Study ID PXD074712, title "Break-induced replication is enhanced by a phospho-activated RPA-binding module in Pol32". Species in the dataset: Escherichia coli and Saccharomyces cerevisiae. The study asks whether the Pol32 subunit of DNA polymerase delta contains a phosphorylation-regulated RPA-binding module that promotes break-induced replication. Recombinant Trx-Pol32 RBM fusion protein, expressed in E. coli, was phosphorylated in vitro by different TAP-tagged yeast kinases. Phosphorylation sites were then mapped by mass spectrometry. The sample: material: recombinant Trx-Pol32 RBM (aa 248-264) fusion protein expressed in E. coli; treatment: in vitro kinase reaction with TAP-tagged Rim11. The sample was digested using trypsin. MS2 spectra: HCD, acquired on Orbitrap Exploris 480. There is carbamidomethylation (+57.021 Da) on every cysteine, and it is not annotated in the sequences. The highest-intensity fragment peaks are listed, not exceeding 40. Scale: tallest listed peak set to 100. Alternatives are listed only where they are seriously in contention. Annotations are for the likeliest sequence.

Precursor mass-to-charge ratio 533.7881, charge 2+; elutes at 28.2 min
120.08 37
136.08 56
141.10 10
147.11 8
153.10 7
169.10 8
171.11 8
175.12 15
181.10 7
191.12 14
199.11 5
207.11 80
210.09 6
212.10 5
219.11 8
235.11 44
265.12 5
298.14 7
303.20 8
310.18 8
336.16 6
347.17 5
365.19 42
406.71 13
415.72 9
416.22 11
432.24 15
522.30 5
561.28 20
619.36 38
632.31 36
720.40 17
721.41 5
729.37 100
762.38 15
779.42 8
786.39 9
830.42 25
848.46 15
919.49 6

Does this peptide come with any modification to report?
Negative.

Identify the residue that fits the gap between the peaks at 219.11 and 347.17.
The two peaks differ by 128.06; this matches glutamine (Q), residue mass 128.06.

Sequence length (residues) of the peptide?
It contains 9 residues.

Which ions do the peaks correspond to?
120.08 immonium F
136.08 immonium Y
175.12 y(1)+
191.12 a(2)+
219.11 b(2)+
310.18 y(5)++
347.17 b(3)+
416.22 y(7)-NH3++
522.30 y(4)+
619.36 y(5)+
720.40 y(6)+
848.46 y(7)+
919.49 y(8)+

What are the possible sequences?
  FAQTPALYR | confident

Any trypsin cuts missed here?
The peptide contains none.

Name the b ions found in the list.
b2 and b3.

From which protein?
Right origin-binding protein (rob, P0ACI1, Escherichia coli), residues 96 to 104.